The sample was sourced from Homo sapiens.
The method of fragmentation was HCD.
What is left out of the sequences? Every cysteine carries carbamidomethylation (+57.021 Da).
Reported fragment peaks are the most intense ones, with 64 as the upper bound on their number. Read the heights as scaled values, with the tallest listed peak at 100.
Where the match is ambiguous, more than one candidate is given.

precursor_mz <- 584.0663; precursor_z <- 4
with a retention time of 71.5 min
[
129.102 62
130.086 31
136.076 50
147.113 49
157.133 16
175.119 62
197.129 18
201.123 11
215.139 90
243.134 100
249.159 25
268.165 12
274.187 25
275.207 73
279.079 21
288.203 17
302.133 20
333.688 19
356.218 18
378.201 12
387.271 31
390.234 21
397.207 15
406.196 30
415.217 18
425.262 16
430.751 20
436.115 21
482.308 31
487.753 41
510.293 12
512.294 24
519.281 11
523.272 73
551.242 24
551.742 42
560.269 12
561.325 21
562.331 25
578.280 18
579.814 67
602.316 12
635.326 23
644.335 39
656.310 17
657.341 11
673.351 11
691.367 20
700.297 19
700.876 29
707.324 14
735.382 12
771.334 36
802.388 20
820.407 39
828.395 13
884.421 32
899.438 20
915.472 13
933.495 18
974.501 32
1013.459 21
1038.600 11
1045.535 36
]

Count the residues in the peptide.
Its length is 21 residues.

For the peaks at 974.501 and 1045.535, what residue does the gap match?
Gap of 71.034 observed, consistent with residue mass 71.037 for alanine (A).

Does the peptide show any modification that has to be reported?
Yes, report deamidation on N19.

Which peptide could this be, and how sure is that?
{"LEYLTAEILELAGNAARDN[Deamidated]KK": "90%", "LEYLTAEILELAGN[Deamidated]AARDNKK": "5%"}
These differ only in where the modification sits.

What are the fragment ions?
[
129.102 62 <y1-H2O>
130.086 31 <y1-NH3>
136.076 50 <Imm-Y>
147.113 49 <y1>
157.133 16 <unknown>
175.119 62 <unknown>
197.129 18 <unknown>
201.123 11 <unknown>
215.139 90 <a2>
243.134 100 <b2>
249.159 25 <unknown>
268.165 12 <unknown>
274.187 25 <unknown>
275.207 73 <y2>
279.079 21 <unknown>
288.203 17 <unknown>
302.133 20 <internal TAE>
333.688 19 <unknown>
356.218 18 <internal EIL>
378.201 12 <a3>
387.271 31 <unknown>
390.234 21 <y3>
397.207 15 <unknown>
406.196 30 <b3>
415.217 18 <internal LTAE>
425.262 16 <unknown>
430.751 20 <unknown>
436.115 21 <unknown>
482.308 31 <unknown>
487.753 41 <y9++>
510.293 12 <unknown>
512.294 24 <unknown>
519.281 11 <b4>
523.272 73 <y10++>
551.242 24 <unknown>
551.742 42 <unknown>
560.269 12 <unknown>
561.325 21 <unknown>
562.331 25 <unknown>
578.280 18 <unknown>
579.814 67 <y11++>
602.316 12 <b5-H2O>
635.326 23 <y12-H2O++>
644.335 39 <y12++>
656.310 17 <unknown>
657.341 11 <unknown>
673.351 11 <b6-H2O>
691.367 20 <b6>
700.297 19 <unknown>
700.876 29 <y13++>
707.324 14 <unknown>
735.382 12 <unknown>
771.334 36 <unknown>
802.388 20 <unknown>
820.407 39 <b7>
828.395 13 <unknown>
884.421 32 <unknown>
899.438 20 <unknown>
915.472 13 <b8-H2O>
933.495 18 <b8>
974.501 32 <y9>
1013.459 21 <unknown>
1038.600 11 <unknown>
1045.535 36 <y10>
]

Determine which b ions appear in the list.
b2, b3, b4, b6, b7 and b8.

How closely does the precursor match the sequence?
Theoretical m/z 584.0641; mass error +3.7 ppm.

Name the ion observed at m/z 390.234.
That peak, m/z 390.234, is y3: the last 3 residues (NKK), charge 1+.